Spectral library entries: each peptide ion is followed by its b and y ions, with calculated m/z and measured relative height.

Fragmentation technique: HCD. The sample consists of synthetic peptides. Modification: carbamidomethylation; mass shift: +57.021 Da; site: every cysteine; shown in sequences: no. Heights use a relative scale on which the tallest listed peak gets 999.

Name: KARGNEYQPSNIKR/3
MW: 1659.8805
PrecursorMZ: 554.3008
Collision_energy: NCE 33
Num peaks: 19
175.119 109 y1
303.214 35 y2
309.190 10 y5++
328.677 68 b6++
356.240 10 b3
357.716 302 y6++
410.209 213 b7++
416.298 22 y3
474.238 269 b8++
522.765 9 b9++
527.305 31 b5
530.341 50 y4
617.373 117 y5
656.347 126 b6
714.426 999 y6
766.900 31 y13++
819.411 140 b7
842.484 76 y7
947.469 102 b8

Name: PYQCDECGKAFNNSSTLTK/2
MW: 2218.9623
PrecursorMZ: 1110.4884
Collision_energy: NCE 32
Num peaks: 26
147.113 231 y1
248.160 579 y2
261.123 819 b2
361.245 478 y3
389.182 999 b3
462.292 382 y4
549.213 358 b4
549.324 169 y5
636.356 307 y6
664.240 615 b5
750.399 272 y7
793.282 309 b6
864.442 574 y8
953.313 204 b7
980.430 350 y17++
1011.511 469 y9
1061.962 255 y18++
1082.548 814 y10
1138.429 445 b9
1209.466 160 b10
1210.643 148 y11
1267.664 387 y12
1356.535 173 b11
1427.695 315 y13
1556.737 236 y14
1671.764 166 y15

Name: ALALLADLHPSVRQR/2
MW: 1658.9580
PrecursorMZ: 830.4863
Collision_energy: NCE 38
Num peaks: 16
175.119 531 y1
185.128 735 b2
256.166 999 b3
303.178 90 y2
369.250 280 b4
440.249 150 y7++
482.334 109 b5
496.791 694 y8++
646.365 86 y11++
668.398 106 b7
738.426 74 y13++
742.432 668 y6
743.430 156 b14++
879.491 113 y7
992.575 178 y8
1178.639 111 y10

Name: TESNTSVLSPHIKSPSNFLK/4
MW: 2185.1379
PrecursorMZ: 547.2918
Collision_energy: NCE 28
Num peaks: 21
147.113 165 y1
231.098 517 b2
260.197 45 y2
318.130 46 b3
353.200 45 y6++
396.716 41 y7++
423.243 114 y11+++
452.254 56 y12+++
489.949 109 y13+++
551.982 46 y15+++
585.665 67 y16+++
585.835 143 y10++
620.252 78 b6
634.362 384 y11++
652.690 106 y18+++
677.878 513 y12++
734.420 999 y13++
783.954 373 y14++
792.425 52 y7
827.470 312 y15++
877.994 194 y16++